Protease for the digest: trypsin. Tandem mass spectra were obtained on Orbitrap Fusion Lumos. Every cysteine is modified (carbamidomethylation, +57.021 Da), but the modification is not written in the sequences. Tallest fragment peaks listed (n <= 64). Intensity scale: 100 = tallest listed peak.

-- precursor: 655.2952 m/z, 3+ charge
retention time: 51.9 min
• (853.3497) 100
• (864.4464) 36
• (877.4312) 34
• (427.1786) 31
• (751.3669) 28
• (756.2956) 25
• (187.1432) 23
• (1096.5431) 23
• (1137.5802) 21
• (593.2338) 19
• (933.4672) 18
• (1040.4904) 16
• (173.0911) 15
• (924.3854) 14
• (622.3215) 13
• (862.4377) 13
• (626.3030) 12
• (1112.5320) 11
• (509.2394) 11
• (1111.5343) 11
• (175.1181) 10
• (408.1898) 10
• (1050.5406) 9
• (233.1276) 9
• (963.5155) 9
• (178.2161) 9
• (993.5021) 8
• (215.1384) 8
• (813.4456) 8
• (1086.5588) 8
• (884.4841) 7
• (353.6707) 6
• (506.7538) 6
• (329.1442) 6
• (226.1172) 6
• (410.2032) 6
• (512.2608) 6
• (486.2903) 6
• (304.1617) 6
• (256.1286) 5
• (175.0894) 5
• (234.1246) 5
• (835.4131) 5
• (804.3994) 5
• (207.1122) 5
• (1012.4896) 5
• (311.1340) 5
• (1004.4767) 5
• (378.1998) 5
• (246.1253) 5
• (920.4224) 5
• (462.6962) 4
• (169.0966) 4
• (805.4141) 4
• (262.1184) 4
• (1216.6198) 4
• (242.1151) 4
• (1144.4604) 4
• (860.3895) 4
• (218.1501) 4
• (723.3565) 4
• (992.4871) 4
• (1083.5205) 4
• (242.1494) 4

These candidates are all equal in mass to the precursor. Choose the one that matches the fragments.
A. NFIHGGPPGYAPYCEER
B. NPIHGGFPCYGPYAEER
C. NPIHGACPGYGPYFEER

Chosen: A (NFIHGGPPGYAPYCEER).

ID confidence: 99%
Fragment annotation:
mz,ion
175.1181,y1+
304.1617,y2+
593.2338,y4+
756.2956,y5+
853.3497,y6+
427.1786,y6++
924.3854,y7+
462.6962,y7++
1144.4604,y9+
262.1184,b2+
512.2608,b4+
626.3030,b6+
723.3565,b7+
877.4312,b9+
1040.4904,b10+
1111.5343,b11+
353.6707,b7-NH3++
234.1246,a2+
169.0966,int. AP
1112.5320,b11+ isotope
Probably mixed in: TASSVIELTCTK, charge 2, m/z 655.34; its peaks: b2+ 173.0911, y3+ 408.1898, y4+ 509.2394, y5+ 622.3215, y6+ 751.3669, y7+ 864.4464, y8+ 963.5155, y10+ 1137.5802